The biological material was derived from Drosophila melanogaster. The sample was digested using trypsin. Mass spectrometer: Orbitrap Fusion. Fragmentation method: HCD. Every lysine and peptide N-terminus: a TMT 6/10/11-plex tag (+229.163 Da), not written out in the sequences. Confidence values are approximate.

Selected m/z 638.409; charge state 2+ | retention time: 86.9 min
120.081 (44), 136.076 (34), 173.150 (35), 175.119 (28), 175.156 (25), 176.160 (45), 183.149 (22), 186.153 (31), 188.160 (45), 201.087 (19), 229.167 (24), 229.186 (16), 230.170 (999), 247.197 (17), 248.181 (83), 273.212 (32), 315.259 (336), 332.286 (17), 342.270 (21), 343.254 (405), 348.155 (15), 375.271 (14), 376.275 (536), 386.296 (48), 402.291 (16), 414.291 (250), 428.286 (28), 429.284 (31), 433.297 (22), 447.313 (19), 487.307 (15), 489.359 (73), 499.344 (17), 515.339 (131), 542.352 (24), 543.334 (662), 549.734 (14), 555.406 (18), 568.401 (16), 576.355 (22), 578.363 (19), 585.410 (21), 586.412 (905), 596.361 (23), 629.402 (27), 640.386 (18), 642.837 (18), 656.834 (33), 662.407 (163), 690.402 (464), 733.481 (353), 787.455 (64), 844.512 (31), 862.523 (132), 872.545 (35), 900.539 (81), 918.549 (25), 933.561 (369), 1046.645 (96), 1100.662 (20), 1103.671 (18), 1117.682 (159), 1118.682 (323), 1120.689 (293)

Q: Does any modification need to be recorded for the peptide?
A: Yes. Reportable: oxidation on M2.

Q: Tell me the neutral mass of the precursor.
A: 1274.803 Da = 2 × (m/z − 1.00728).

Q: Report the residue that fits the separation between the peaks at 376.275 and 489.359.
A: Observed difference: 113.084. Matching residue: leucine or isoleucine (L/I). Residue mass: 113.084.

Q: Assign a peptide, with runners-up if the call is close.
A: IM(ox)TVPLK 85%

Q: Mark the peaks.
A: 230.170 intact tag, 315.259 a1, 343.254 b1, 348.155 internal-M(ox)TV, 376.275 y1, 489.359 y2, 568.401 y3-H2O, 586.412 y3, 629.402 prec-H2O++, 662.407 a4, 690.402 b4, 787.455 b5, 872.545 a6, 900.539 b6, 933.561 y6

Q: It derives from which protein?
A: LD08826p (Dmel\CG12935, Q7JW07), residues 175 to 181.

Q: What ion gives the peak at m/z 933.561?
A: What appears at m/z 933.561 is y6, namely the last 6 residues (MTVPLK), charge 1+.

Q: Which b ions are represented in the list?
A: b1, b4, b5 and b6.

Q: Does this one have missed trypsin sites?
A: No site was missed.